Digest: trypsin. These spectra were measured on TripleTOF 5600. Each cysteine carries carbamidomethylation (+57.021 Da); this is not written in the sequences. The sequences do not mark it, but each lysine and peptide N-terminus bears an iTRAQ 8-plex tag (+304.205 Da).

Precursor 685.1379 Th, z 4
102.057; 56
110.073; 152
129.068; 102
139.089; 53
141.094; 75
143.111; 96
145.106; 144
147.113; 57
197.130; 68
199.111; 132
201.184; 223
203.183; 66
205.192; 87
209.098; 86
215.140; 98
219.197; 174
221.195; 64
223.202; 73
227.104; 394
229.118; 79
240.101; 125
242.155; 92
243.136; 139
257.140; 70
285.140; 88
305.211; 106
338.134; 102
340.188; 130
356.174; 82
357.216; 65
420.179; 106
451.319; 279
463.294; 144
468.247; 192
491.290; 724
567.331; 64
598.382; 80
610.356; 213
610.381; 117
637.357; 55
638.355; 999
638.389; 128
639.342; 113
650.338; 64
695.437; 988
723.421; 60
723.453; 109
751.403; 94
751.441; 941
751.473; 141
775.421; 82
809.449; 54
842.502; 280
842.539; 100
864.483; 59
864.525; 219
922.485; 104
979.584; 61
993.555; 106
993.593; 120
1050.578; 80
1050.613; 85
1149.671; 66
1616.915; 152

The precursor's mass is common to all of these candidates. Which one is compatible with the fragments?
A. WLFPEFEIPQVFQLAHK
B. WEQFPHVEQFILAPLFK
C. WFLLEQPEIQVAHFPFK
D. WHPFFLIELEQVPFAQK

The answer is C, WFLLEQPEIQVAHFPFK.

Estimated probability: 99%
Explained peaks:
y1 +K 451.319
y2 +F 598.382
y3 +P 695.437
y4 +F 842.502
y5 +H 979.584
y6 +A 1050.613
y7 +V 1149.671
y11 1616.915
y15^2+ 1050.578
b1 +W 491.290
b2 +F 638.355
b3 +L 751.441
b4 +L 864.525
b5 +E 993.555
y12-17^2+ 864.483
a1 463.294
a2 610.356
a3 723.453
PEI internal 340.188
LEQP internal 468.247
immonium H 110.073
cleaved tag 305.211